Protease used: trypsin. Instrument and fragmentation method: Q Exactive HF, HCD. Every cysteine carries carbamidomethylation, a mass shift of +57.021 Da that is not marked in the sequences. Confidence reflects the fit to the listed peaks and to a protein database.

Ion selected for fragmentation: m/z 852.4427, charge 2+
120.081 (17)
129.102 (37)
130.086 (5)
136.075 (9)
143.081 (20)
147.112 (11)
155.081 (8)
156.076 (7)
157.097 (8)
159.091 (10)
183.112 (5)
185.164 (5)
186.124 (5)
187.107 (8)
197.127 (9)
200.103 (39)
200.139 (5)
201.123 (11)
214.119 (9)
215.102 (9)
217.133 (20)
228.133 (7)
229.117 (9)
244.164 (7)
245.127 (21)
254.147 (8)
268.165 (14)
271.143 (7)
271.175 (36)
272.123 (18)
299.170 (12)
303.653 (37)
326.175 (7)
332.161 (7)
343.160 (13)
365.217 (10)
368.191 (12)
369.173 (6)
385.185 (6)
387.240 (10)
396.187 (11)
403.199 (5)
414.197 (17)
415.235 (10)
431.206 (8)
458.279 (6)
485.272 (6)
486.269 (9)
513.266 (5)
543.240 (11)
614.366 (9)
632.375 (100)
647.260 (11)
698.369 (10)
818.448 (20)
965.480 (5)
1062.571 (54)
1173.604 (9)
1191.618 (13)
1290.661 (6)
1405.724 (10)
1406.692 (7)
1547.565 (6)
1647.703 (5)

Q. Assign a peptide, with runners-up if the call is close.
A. AAGVN[+0.9840]VEPFWPGLFAK (high)

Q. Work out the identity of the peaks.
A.
imm(F) 120.08
y1-18 129.10
y1-17 130.09
b2 143.08
y1 147.11
int. PG 155.08
int. GV 157.10
imm(W) 159.09
int. VN[+0.9840]-28 187.11
b3 200.10
y2-18 200.14
y2-17 201.12
int. VN[+0.9840] 215.10
int. PF-28 217.13
int. AGV 228.13
int. VE 229.12
int. PF 245.13
int. PGL 268.17
a4 271.18
int. GVN[+0.9840] 272.12
b4 299.17
int. AGVN[+0.9840] 343.16
y3 365.22
b5-18 396.19
b5 414.20
int. PGLF 415.24
int. PFW 431.21
a6 485.27
int. PGLFA 486.27
b6 513.27
y6 632.38
int. PFWPGL 698.37
y7 818.45
y9 1062.57
y10-18 1173.60
y10 1191.62
y12 1405.72

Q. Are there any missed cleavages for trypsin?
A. None were missed.

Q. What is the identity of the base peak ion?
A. What appears at m/z 632.375 is y6, namely the last 6 residues (PGLFAK), charge 1+.

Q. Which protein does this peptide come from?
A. Large ribosomal subunit protein P1 (RPLP1, P05386, Homo sapiens), residues 34 to 49.